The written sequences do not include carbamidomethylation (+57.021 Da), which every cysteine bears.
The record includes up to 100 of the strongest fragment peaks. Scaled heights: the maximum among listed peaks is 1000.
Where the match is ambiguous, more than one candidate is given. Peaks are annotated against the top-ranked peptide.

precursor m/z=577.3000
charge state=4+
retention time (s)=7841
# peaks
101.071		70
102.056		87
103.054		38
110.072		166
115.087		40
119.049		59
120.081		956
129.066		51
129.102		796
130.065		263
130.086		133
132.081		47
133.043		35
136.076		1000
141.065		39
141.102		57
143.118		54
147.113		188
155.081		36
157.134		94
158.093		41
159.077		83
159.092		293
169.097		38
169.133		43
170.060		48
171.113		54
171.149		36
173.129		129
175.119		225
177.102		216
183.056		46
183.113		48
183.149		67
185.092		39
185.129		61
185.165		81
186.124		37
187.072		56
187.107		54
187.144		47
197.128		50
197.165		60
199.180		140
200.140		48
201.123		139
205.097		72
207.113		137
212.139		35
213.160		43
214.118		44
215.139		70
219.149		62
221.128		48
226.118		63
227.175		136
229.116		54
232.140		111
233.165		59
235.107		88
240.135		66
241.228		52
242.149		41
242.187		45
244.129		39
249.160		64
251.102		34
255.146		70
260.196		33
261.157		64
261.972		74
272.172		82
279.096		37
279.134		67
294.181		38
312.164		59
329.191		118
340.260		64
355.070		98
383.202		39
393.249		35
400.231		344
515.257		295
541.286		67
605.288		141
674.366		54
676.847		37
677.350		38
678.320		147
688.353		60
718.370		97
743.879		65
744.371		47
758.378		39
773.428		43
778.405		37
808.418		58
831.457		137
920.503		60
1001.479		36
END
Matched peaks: y1 +R 175.12, y2 +P 272.17, y3 +G 329.19, y4 +A 400.23, y5 +D 515.26, y6 +Y 678.32, b2 +KI 242.19, b9 1001.48, y1-NH3 158.09, y2-NH3 255.15, y3-NH3 312.16, y4-NH3 383.20, y12-NH3++ 688.35, b3-H2O++ 169.13, int(AGP) 226.12, immonium Y 136.08, immonium W 159.09
Possible sequences:
1. KIIVDDDDSKIWSLYDAGPR (high)
Modified residues: none | Formula: C103H160N26O34 | Matched intensity: 28% | Bond coverage: 8 of 19 | Protein match: Maspardin (SPG21, Q9NZD8) | Protein positions: 21-40 | Measured neutral mass: 2305.171 Da | Stretches of unproven order: K1-I2, I3-S9, K10-L14

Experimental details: Species: Homo sapiens. The sample: material: peripheral blood mononuclear cells; treatment: untreated control; extract: cytoplasmic proteins; method: LC-MS/MS, Q Exactive. Protease: trypsin. The technique used to fragment the peptides was HCD.